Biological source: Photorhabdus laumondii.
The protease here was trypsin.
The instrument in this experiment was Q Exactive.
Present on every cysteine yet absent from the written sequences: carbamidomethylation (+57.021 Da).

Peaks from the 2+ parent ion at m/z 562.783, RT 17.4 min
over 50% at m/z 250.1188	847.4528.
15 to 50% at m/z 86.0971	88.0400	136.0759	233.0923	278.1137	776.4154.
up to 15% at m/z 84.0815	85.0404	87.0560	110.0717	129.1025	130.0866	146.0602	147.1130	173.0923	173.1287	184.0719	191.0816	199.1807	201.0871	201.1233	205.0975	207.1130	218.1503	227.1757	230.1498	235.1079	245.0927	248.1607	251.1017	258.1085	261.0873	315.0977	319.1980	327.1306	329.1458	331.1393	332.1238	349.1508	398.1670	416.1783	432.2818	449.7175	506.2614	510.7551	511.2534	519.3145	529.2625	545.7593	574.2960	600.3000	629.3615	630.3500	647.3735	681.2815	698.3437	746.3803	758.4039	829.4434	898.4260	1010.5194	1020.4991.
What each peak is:
y1 +K	147.1130
y2 +T	248.1607
y3 +A	319.1980
y4 +L	432.2818
y5 +S	519.3145
y6 +Q	647.3735
y7 +E	776.4154
y8 +A	847.4528
y9 +Y	1010.5194
b2 +NY	278.1137
b3 +A	349.1508
y1-H2O	129.1025
y1-NH3	130.0866
y2-H2O	230.1498
y6-H2O	629.3615
y6-NH3	630.3500
y7-H2O	758.4039
y8-H2O	829.4434
b2-NH3	261.0873
b3-H2O	331.1393
b3-NH3	332.1238
a1	87.0560
a2	250.1188
internal AT	173.0923
internal SL-CO	173.1287
internal AE	201.0871
internal SL	201.1233
internal YA-CO	207.1130
internal YA	235.1079
internal EQ	258.1085
internal AEQ	329.1458
internal AEQS	416.1783
Imm-K-NH3	84.0815
Imm-L/I	86.0971
Imm-Y	136.0759
Candidate peptides:
- NYAEQSLATK | near certain, 99%
Mods: none
Calculated mass: 1123.5510 Da
Bond coverage: 9 of 9
Source protein: oligopeptidase A (prlC, A0A6L9JNL0)
Protein positions: 277-286
Species: Photorhabdus laumondii